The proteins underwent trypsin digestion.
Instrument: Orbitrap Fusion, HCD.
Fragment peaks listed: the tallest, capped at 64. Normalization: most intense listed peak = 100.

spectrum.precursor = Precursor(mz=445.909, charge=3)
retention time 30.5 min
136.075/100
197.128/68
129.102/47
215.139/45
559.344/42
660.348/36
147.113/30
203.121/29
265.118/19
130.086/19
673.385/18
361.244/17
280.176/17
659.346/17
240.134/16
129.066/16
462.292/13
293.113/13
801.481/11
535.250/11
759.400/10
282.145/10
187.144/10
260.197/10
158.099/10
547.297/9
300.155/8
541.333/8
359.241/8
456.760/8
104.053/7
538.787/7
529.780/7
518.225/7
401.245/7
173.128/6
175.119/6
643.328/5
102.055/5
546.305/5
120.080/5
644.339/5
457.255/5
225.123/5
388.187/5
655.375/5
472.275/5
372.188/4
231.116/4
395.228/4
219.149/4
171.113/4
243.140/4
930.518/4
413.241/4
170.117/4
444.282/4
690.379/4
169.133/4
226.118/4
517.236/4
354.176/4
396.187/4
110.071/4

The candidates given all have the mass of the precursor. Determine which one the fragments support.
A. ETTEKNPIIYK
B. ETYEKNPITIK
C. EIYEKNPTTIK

The answer is C. The matched b and y ions number 1 for A, 3 for B and 11 for C.

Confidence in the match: 99%
Annotation:
mz,ion
102.06,a(1)
129.10,y(1)-H2O
130.09,y(1)-NH3
136.08,imm. Y
147.11,y(1)
215.14,a(2)
225.12,b(2)-H2O
260.20,y(2)
265.12,int(YE-CO)
280.18,y(5)++
282.15,int(PTT-H2O)
293.11,int(YE)
300.16,int(PTT)
354.18,int(EKN-H2O)
361.24,y(3)
372.19,int(EKN)
388.19,b(3)-H2O
401.25,y(7)++
413.24,int(PTTI)
444.28,y(4)-H2O
456.76,y(8)-H2O++
457.26,y(8)-NH3++
462.29,y(4)
535.25,int(YEKN)
538.79,y(9)-NH3++
541.33,y(5)-H2O
547.30,y(9)++
559.34,y(5)
655.38,y(6)-H2O
673.39,y(6)
801.48,y(7)
930.52,y(8)